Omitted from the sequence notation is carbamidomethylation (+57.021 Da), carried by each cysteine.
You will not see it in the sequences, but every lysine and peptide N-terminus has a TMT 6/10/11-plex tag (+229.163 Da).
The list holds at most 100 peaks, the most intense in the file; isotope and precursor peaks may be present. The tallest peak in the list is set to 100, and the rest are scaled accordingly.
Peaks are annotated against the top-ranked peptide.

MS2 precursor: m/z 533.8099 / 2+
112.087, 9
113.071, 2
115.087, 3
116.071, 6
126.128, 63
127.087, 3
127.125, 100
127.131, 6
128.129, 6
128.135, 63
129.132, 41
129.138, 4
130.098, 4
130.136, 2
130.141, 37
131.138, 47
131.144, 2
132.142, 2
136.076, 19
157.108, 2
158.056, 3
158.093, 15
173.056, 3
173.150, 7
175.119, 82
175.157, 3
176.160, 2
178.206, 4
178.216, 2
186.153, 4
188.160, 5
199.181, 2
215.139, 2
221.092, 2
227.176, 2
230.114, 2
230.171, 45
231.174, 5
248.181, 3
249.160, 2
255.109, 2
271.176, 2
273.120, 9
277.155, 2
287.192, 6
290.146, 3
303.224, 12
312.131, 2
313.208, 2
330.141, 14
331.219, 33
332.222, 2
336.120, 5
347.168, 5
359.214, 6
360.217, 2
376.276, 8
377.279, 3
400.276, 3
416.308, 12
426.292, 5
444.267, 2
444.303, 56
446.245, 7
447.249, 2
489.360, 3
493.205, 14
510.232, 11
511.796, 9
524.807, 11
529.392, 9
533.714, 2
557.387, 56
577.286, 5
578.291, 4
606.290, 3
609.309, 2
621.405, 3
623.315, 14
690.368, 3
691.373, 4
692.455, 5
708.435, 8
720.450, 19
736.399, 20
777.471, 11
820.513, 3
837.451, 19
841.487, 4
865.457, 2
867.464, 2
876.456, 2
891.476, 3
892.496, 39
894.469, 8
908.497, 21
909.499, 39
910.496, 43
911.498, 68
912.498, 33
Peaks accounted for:
y1: 175.119
y2: 290.146
y3: 347.168
y4: 510.232
y5: 623.315
y6: 736.399
b1: 331.219
b2: 444.303
b3: 557.387
b4: 720.450
b5: 777.471
b6: 892.496
y1-18: 157.108
y1-17: 158.093
y2-17: 273.120
y3-17: 330.141
y4-17: 493.205
y5-17: 606.290
b2-18: 426.292
a1: 303.224
a2: 416.308
a3: 529.392
a4: 692.455
prec-18^2+: 524.807
internal GN[Deamidated]: 173.056
internal II-28: 199.181
internal YG: 221.092
internal II: 227.176
internal IY-28: 249.160
internal IY: 277.155
internal YGN[Deamidated]: 336.120
imm(R-17): 112.087
imm(Y): 136.076
tag ion: 230.171
tag reporter: 126.128
tag reporter: 127.125
tag reporter: 127.131
tag reporter: 128.129
tag reporter: 128.135
tag reporter: 129.132
tag reporter: 129.138
tag reporter: 130.136
tag reporter: 130.141
tag reporter: 131.138
tag reporter: 131.144
tag reporter iso1: 132.142
tag ion iso1: 231.174
b1 iso1: 332.222
Top hit: TIIYGN[Deamidated]R
Reliability: confident
PTMs: deamidation on N6
Monoisotopic mass: 1065.6021 Da
Explained intensity: 71%
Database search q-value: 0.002
Source protein: Ig lambda variable (A0A291NHB1)
Precursor neutral mass: 1065.605 Da
Order not shown by the fragments: none

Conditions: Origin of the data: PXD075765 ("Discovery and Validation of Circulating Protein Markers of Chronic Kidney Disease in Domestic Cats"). The material is from Felis catus. Proteins were subjected to digestion with trypsin. Tandem mass spectra were obtained on Orbitrap Fusion Lumos.